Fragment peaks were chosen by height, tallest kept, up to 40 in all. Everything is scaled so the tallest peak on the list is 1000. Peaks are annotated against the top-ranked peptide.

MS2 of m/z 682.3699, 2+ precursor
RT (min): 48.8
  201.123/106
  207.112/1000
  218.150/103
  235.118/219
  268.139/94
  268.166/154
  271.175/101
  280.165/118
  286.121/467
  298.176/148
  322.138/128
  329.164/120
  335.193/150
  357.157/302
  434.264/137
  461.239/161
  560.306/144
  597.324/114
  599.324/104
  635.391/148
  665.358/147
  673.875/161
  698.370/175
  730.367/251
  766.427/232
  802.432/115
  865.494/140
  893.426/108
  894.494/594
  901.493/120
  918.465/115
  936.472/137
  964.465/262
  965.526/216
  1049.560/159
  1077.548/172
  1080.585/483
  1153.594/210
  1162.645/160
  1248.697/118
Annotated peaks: 894.494 -> y8+, 286.121 -> int. PGM, 357.157 -> int. PGMA, 965.526 -> y9+, 1153.594 -> y11+, 698.370 -> y6+, 461.239 -> int. PVTY, 268.166 -> b3+, 335.193 -> y3+, 298.176 -> int. PVT, 560.306 -> int. PVTYV, 434.264 -> y4+, 280.165 -> int. PVT-H2O, 597.324 -> y5+
Shortlist:
  LPGMAPVTYVSTK, 0.99
PTMs: none; Monoisotopic mass: 1362.7217 Da; Precursor mass error: +2.6 ppm; Share of listed intensity explained: 38%; Cleavages seen: 8 of 12; Order not shown by the fragments: L1-P2, P6-V7, S11-K13

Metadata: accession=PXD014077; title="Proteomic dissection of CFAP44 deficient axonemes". Organism(s): Leishmania mexicana MHOM/GT/2001/U1103. Recorded for this sample: strain: MHOM/GT/2001/U1103 Cas9 T7; material: flagellar skeletons (axonemes) of promastigotes; genotype: parental (Cas9 T7); extract: detergent- and salt-insoluble flagellar skeleton fraction. The protease used was trypsin. Mass spectrometer Q Exactive, fragmentation HCD.